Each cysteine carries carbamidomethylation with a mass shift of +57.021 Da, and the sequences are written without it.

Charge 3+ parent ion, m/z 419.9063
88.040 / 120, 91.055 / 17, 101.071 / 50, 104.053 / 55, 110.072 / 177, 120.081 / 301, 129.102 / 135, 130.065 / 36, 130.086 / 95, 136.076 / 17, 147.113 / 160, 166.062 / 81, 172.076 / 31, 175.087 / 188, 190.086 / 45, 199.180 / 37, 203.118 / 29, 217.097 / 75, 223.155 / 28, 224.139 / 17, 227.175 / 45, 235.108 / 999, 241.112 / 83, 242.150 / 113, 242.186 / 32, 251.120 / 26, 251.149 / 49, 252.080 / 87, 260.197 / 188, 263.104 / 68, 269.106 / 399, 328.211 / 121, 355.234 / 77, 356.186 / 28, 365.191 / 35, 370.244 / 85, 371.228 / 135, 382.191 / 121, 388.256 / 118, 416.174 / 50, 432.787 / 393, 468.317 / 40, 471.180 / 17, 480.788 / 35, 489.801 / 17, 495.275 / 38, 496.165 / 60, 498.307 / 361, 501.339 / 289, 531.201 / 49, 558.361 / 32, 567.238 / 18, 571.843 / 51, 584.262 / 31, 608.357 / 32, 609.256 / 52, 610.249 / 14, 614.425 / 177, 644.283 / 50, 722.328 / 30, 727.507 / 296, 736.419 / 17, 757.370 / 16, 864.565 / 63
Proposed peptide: DFMHLLLQLK
Match confidence: fair, 75%
Lower-ranked matches: DFMHLLIQIK [speculative, 20%]
The sequence fits with Ile and with Leu.
Measured neutral mass: 1256.697 Da
Assigned peaks under the best match: 88.04 is a1, 101.07 is immonium Q, 104.05 is immonium M, 110.07 is immonium H, 120.08 is immonium F, 129.10 is y1-H2O, 130.09 is y1-NH3, 147.11 is y1, 199.18 is int(LL-CO), 223.16 is int(HL-CO), 227.18 is int(LL), 235.11 is a2, 241.11 is int(MH-CO), 242.15 is int(LQ), 242.19 is y2-H2O, 251.15 is int(HL), 260.20 is y2, 263.10 is b2, 269.11 is int(MH), 355.23 is int(LLQ), 370.24 is y3-H2O, 371.23 is y3-NH3, 382.19 is int(MHL), 388.26 is y3, 416.17 is int(FMH), 432.79 is y7++, 468.32 is int(LLLQ), 495.28 is int(MHLL), 498.31 is y8++, 501.34 is y4, 531.20 is b4, 571.84 is y9++, 614.43 is y5, 644.28 is b5, 727.51 is y6, 757.37 is b6, 864.57 is y7

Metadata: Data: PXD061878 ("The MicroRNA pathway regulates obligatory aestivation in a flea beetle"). Sample from Psylliodes chrysocephalus. Experimental condition: material: whole body, adult females (pool of 4). Enzyme: trypsin. Fragmentation was carried out by HCD, with Q Exactive as the instrument.